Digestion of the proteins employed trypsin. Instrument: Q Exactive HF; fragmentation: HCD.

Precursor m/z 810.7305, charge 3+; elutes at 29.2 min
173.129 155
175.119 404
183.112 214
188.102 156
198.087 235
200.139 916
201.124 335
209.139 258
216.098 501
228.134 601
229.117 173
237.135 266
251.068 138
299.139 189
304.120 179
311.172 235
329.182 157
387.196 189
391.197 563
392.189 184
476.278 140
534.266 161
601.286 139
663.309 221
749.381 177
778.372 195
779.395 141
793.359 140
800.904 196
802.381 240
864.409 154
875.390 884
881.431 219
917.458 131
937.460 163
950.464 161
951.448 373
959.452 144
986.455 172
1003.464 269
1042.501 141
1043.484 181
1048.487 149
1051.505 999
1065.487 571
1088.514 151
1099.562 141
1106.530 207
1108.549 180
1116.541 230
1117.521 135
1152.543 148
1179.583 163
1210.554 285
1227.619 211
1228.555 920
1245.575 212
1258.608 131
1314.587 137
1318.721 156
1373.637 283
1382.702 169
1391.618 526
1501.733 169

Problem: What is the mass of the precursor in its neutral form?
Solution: It comes to 2429.170 Da, via (m/z − 1.00728) × 3.

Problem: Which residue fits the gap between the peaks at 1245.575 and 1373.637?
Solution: That is a gap of 128.062, so it matches glutamine (Q) (residue mass 128.059).

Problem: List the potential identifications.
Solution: NTLPSSETVKQELQPDEFPDR
Match confidence: 99%

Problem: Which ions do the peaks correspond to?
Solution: 175.119 is y(1), 387.196 is y(3), 534.266 is y(4), 663.309 is y(5), 875.390 is y(7), 1116.541 is y(9), 1245.575 is y(10), 1373.637 is y(11), 1501.733 is y(12), 800.904 is y(13)^2+, 1051.505 is y(18)^2+, 216.098 is b(2), 329.182 is b(3), 1228.555 is y(10)-NH3, 950.464 is y(16)-H2O^2+, 1042.501 is y(18)-H2O^2+, 198.087 is b(2)-H2O, 311.172 is b(3)-H2O, 188.102 is a(2), 173.129 is internal-TV-CO, 183.112 is internal-TV-H2O, 201.124 is internal-TV, 601.286 is internal-PSSETV

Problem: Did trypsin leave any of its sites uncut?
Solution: 1 missed, following K10.